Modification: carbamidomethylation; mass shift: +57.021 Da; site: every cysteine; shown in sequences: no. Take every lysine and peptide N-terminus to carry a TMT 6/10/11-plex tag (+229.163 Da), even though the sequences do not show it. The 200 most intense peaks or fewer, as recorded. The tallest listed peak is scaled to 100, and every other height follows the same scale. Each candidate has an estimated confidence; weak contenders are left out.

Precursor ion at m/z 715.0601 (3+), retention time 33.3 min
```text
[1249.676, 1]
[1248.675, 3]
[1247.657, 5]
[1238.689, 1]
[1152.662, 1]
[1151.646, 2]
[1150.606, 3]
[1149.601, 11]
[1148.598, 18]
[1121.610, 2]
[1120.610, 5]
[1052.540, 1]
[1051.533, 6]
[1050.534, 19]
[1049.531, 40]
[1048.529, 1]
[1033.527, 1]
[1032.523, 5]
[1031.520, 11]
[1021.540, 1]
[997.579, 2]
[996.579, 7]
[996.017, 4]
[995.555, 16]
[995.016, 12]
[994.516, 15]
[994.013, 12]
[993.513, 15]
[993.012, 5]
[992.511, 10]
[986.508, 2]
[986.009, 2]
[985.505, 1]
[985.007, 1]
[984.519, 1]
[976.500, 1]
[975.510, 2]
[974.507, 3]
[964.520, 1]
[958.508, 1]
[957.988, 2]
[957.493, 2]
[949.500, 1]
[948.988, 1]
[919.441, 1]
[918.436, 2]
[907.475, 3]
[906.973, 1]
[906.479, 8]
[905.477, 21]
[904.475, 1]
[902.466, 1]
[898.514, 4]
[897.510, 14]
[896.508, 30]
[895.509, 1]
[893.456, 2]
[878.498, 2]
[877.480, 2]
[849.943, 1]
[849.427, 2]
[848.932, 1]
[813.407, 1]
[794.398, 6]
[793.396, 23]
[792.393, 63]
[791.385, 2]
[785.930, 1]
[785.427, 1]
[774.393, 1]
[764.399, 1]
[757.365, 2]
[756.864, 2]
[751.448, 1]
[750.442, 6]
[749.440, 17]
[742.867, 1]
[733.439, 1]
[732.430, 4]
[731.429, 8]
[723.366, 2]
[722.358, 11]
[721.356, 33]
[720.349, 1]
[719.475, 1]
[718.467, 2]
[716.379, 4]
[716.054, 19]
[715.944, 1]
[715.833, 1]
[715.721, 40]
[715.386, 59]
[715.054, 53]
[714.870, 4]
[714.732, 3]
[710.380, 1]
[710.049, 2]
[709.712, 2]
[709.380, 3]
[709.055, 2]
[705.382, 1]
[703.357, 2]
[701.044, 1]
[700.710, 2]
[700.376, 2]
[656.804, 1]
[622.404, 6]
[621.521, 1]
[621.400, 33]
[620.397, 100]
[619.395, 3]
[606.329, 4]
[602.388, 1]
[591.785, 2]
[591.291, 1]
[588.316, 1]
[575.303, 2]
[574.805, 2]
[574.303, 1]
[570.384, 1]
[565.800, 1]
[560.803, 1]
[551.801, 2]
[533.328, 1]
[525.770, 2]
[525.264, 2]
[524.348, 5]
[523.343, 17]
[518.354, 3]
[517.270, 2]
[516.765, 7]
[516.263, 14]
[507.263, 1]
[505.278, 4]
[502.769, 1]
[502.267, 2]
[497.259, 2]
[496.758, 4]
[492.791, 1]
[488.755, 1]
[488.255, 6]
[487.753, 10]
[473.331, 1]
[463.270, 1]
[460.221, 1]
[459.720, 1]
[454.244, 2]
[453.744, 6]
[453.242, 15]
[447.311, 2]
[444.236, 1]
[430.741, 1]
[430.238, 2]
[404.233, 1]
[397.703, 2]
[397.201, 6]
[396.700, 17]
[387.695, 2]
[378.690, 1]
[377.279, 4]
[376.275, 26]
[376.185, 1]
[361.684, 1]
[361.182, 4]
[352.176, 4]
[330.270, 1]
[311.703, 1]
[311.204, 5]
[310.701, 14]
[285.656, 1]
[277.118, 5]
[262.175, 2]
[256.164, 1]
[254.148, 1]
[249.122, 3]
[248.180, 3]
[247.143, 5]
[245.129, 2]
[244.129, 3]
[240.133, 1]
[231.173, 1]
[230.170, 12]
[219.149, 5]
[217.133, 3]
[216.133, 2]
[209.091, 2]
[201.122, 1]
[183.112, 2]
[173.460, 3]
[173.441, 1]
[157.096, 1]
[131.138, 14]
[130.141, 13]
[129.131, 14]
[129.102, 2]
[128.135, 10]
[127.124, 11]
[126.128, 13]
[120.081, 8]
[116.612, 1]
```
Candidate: SSTTDALSGVVFEPFK
ID confidence: almost certain
Modifications: only the fixed ones; Chemical formula: C92[13C]8H157N19[15N]2O30; Monoisotopic mass: 2142.1614 Da; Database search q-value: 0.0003; Order taken from the database: S1-S2
Assigned peaks:
mz,ion
120.081,F immonium
126.128,reporter ion
127.124,reporter ion
128.135,reporter ion
129.102,internal GV-CO
129.131,reporter ion
130.141,reporter ion
131.138,reporter ion
157.096,internal GV
183.112,internal LS-H2O
201.122,internal LS
217.133,internal PF-CO
219.149,internal VF-CO
230.170,whole tag
231.173,whole tag M+1
244.129,internal SGV
245.129,internal PF
247.143,internal VF
249.122,internal FE-CO
256.164,internal GVV
262.175,y2^2
277.118,internal FE
310.701,y3^2
311.204,y3^2 M+1
311.703,y3^2 M+2
376.185,internal VFE
376.275,y1
377.279,y1 M+1
404.233,b2
505.278,b3
523.343,y2
524.348,y2 M+1
588.316,b4-H2O
602.388,y3-H2O
606.329,b4
620.397,y3
621.400,y3 M+1
622.404,y3 M+2
709.055,p-H2O^3
709.380,p-NH3^3
709.712,p-NH3^3 M+1
710.049,p-NH3^3 M+2
710.380,p-NH3^3 M+3
721.356,b5
722.358,b5 M+1
723.366,b5 M+2
731.429,y4-H2O
732.430,y4-H2O M+1
733.439,y4-H2O M+2
749.440,y4
750.442,y4 M+1
751.448,y4 M+2
764.399,a6
792.393,b6
793.396,b6 M+1
794.398,b6 M+2
877.480,a7
878.498,y5-H2O
896.508,y5
897.510,y5 M+1
898.514,y5 M+2
905.477,b7
906.479,b7 M+1
907.475,b7 M+2
964.520,a8
974.507,b8-H2O
975.510,b8-H2O M+1
992.511,b8
1021.540,a9
1031.520,b9-H2O
1032.523,b9-H2O M+1
1033.527,b9-H2O M+2
1049.531,b9
1050.534,b9 M+1
1051.533,b9 M+2
1052.540,b9 M+3
1120.610,a10
1121.610,a10 M+1
1148.598,b10
1149.601,b10 M+1
1150.606,b10 M+2
1238.689,y9
1247.657,b11

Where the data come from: The analysed material came from Arabidopsis thaliana. Sample conditions: material: seedling. Peptides were generated by digestion with trypsin. Mass spectrometer Q Exactive, fragmentation HCD.